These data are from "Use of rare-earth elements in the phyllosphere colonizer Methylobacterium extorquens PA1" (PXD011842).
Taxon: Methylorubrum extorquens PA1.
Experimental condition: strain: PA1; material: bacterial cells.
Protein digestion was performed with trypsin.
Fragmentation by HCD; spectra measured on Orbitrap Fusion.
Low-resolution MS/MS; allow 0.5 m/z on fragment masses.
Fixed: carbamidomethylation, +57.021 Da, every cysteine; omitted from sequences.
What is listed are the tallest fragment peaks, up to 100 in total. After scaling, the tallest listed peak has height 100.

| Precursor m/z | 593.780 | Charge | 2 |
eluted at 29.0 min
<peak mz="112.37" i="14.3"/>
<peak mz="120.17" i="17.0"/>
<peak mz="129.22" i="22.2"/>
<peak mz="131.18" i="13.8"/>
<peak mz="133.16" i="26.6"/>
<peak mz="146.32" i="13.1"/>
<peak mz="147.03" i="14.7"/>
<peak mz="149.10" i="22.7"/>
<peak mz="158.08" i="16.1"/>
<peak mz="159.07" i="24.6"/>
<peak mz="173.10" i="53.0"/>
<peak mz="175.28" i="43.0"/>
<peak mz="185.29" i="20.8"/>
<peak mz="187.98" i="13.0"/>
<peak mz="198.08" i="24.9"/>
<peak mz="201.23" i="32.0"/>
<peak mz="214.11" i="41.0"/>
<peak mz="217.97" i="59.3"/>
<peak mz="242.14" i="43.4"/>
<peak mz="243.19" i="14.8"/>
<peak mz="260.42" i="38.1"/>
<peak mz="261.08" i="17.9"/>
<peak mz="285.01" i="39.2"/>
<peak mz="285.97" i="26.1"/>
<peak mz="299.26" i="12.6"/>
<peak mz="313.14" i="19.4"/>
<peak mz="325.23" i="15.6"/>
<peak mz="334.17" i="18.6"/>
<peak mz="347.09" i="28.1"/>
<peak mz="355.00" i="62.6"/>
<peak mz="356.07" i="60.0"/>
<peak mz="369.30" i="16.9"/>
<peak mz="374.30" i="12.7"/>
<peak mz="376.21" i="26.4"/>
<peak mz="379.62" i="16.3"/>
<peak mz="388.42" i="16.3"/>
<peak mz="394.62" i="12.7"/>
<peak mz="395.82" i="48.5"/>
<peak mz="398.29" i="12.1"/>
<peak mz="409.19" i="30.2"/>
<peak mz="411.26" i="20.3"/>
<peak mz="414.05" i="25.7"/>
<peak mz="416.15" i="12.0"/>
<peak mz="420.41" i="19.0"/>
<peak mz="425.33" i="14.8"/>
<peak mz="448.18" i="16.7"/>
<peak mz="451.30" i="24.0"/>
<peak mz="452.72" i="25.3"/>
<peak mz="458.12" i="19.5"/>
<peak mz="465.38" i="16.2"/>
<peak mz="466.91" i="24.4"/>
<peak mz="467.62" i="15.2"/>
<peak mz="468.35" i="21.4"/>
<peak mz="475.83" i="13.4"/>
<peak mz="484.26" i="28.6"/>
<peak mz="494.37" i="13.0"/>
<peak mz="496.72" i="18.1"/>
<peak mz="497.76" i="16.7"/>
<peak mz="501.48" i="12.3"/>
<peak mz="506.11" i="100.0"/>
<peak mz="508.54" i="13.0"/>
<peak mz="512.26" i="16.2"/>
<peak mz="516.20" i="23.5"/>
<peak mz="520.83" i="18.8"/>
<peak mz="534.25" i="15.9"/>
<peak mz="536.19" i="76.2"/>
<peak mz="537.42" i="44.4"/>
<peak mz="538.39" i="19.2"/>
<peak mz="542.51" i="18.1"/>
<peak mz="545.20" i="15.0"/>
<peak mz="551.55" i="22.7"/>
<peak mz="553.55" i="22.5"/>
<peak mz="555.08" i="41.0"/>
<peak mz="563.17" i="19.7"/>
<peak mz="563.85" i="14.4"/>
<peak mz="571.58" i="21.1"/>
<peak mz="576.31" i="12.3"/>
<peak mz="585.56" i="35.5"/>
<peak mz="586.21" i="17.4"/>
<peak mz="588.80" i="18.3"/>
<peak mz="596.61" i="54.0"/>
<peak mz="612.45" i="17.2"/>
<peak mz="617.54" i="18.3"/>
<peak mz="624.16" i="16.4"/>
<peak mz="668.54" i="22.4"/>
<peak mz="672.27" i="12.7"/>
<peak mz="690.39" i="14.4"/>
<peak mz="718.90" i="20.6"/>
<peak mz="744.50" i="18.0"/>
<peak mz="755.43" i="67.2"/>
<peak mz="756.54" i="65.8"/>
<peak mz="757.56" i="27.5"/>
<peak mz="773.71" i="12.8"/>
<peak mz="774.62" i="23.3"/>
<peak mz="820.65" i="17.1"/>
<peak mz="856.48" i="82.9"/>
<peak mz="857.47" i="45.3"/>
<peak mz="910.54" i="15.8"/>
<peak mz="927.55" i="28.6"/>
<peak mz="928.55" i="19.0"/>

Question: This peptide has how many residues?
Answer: 11 residues long.

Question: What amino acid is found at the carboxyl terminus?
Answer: Arginine, written R.

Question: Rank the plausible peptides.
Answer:
1. TGTATSMQSFR (0.99)

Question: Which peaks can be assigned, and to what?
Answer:
y_1 175.28
y_3 409.19
y_4 537.42
y_5 668.54
y_6 755.43
y_7 856.48
y_8 927.55
y_8-NH3 910.54
b_3-H2O 242.14
a_2 131.18
immonium F 120.17
y_4 M+1 538.39
y_7 M+1 857.47
y_8 M+1 928.55

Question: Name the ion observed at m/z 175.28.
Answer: Identity of m/z 175.28: y_1 - the last residue (R), charge 1+.

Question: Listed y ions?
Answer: y1, y3, y4, y5, y6, y7 and y8.

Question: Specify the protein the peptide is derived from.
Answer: YbdD/YjiX family protein (BK022_00710, A0A1S1PE30), residues 2 to 12.

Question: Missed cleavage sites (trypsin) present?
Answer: No missed sites.